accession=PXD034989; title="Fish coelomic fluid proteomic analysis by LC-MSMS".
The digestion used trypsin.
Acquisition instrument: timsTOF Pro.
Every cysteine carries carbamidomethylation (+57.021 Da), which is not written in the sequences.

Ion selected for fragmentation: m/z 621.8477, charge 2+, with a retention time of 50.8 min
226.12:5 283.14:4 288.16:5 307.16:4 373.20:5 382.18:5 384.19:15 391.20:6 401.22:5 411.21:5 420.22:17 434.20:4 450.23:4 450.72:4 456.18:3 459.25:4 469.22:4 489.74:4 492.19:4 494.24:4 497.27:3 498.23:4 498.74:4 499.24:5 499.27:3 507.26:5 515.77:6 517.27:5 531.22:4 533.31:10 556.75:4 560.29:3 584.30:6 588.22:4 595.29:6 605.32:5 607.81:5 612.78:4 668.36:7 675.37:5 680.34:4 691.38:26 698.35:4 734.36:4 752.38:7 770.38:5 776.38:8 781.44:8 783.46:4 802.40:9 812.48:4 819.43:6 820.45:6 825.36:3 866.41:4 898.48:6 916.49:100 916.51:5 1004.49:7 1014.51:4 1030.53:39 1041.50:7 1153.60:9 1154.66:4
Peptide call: VINPQASISWK
Conf.: 99%
Chemical formula: C57H91N15O16 | Calculated mass: 1241.6768 Da | Mass error: +3.2 ppm | Cleavages seen: 6 of 10 | Protein: Transglutaminase-like domain-containing protein (LOC116057795, A0A8C9YM72) | Location: 620-630 | Neutral mass: 1241.681 Da | Residues whose order the peaks leave open: V1-I2, A6-S7, S9-K11
Explained peaks: y8 = 916.49, y9 = 1030.53, y6 = 691.38, y3 = 420.22, y4 = 533.31, y7-NH3 = 802.40, internal PQASIS = 584.30, y9 2+ = 515.77, y7 = 819.43, y8-H2O = 898.48, internal PQ = 226.12, y9-NH3 2+ = 507.26, y7-H2O 2+ = 401.22, y8-NH3 2+ = 450.23, internal PQASI = 497.27